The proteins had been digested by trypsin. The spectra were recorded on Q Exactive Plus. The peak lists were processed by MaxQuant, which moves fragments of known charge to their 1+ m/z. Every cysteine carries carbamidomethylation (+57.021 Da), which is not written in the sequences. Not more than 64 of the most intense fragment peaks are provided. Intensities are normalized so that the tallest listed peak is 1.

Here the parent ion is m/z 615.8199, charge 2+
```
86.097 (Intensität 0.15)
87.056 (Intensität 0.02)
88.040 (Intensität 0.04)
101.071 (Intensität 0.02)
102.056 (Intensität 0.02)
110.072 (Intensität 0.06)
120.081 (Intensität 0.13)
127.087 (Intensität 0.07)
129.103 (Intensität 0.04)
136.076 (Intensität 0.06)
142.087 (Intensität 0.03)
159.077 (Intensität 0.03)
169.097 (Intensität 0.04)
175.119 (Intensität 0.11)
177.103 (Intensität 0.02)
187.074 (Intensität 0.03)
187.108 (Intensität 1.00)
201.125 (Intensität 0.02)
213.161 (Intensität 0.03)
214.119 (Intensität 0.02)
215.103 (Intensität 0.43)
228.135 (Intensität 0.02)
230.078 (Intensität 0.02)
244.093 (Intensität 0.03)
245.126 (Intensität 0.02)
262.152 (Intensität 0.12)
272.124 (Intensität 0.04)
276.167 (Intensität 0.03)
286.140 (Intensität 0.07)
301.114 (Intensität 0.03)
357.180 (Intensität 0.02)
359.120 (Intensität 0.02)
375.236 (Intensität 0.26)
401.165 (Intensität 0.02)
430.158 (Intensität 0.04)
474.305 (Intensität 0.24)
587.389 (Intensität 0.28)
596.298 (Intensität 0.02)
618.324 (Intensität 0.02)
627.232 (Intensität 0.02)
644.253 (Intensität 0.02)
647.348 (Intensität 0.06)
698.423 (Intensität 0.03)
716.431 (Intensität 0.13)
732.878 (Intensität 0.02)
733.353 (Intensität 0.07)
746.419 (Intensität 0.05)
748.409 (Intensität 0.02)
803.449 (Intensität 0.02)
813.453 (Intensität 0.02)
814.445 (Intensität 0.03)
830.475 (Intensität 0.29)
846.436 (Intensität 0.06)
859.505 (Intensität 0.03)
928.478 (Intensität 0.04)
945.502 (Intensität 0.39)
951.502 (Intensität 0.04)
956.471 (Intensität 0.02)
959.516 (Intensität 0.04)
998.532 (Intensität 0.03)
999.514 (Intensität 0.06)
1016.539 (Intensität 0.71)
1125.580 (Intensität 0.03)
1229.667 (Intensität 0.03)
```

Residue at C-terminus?
R = arginine.

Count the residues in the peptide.
Residue count: 11.

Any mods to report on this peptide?
No, there is none to report.

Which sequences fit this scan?
#1 DVADNELVLSR (firm, 99%)

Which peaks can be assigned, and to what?
L/I immonium = 86.10 | N immonium = 87.06 | a1 = 88.04 | E immonium = 102.06 | internal-AD-CO = 159.08 | y1 = 175.12 | internal-AD = 187.07 | a2 = 187.11 | internal-LS = 201.13 | internal-LV = 213.16 | b2 = 215.10 | internal-DN = 230.08 | internal-NE = 244.09 | y2-NH3 = 245.13 | y2 = 262.15 | b3 = 286.14 | internal-ADN = 301.11 | internal-NEL = 357.18 | internal-DNE = 359.12 | y3 = 375.24 | b4 = 401.17 | internal-ADNE = 430.16 | y4 = 474.31 | y5 = 587.39 | b6-NH3 = 627.23 | b6 = 644.25 | y6-H2O = 698.42 | y6 = 716.43 | y7-NH3 = 813.45 | y7 = 830.48 | y8-NH3 = 928.48 | y8 = 945.50 | y9-H2O = 998.53 | y9-NH3 = 999.51 | y9 = 1016.54

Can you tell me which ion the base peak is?
It is a2 at m/z 187.108: the first 2 residues (DV), charge 1+, minus CO.

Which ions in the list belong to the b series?
b2, b3, b4 and b6.

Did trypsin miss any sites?
It has none.